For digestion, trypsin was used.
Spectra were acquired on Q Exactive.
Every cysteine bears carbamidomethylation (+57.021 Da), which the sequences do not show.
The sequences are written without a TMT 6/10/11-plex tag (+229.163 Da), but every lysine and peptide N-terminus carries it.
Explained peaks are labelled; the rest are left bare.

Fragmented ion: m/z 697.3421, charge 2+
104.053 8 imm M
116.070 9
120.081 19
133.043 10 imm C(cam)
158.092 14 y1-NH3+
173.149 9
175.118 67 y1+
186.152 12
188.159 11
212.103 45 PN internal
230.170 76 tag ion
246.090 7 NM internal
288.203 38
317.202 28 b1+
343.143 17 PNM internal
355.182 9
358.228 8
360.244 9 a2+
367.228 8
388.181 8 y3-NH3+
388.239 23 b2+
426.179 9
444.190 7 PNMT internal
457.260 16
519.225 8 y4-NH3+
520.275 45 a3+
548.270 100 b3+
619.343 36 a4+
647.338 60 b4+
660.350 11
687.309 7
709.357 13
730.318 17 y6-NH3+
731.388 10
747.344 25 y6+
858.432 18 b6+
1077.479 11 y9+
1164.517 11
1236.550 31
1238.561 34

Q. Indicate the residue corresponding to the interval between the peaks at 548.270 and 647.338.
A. Gap 99.068: valine (V), residue mass 99.068.

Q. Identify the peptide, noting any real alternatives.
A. SACVPNMTER
Match probability: 0.99
Next best: none in contention